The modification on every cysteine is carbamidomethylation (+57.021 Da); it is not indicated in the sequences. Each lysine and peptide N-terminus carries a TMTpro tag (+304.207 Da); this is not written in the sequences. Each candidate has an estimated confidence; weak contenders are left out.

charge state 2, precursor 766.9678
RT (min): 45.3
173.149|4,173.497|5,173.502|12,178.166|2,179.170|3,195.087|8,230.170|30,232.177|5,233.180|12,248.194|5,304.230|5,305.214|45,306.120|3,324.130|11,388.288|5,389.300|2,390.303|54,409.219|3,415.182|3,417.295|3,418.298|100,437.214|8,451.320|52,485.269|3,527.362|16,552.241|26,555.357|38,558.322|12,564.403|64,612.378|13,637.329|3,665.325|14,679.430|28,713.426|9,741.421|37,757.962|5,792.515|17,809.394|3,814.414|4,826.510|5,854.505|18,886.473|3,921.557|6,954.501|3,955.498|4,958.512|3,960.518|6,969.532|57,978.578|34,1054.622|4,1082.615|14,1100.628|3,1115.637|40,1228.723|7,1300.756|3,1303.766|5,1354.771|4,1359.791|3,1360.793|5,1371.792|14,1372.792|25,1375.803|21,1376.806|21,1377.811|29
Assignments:
m/z 418.298: b1
m/z 564.403: y2
m/z 969.532: b6
m/z 390.303: a1
m/z 451.320: y1
m/z 305.214: tag ion
m/z 1115.637: y7
m/z 555.357: b2
m/z 741.421: b4
m/z 978.578: y6
m/z 679.430: y3
m/z 854.505: b5
m/z 792.515: y4
m/z 527.362: a2
m/z 1082.615: b7
m/z 612.378: b3
m/z 558.322: y7++
m/z 324.130: internal HGE
m/z 713.426: a4
m/z 195.087: internal HG
m/z 437.214: internal HGEI
m/z 921.557: y5
m/z 826.510: a5
m/z 757.962: parent-H2O++
m/z 1054.622: a7
m/z 415.182: internal GEID
m/z 306.120: internal HGE-H2O
m/z 485.269: b6++
Top hit: IHGEIDIK
Posterior probability: 0.99
Theoretical neutral mass: 1531.9219 Da
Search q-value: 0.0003
From protein: Synapsin-1 (Syn1, P09951)
Protein positions: 135-142
Taxon: Rattus norvegicus
Measured neutral mass: 1531.921 Da
Order not shown by the fragments: none

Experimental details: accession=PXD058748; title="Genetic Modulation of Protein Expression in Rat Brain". The analysed material came from Rattus norvegicus. Whole brain lysed in urea, Lys-C and trypsin digestion, 11-plex or 16-plex TMT labelling, offline basic reversed-phase fractionation, acidic LC-MS/MS on Orbitrap Fusion. Sample conditions: material: whole brain. The protein sample was treated with trypsin for digestion. Data were collected with HCD fragmentation on Orbitrap Fusion.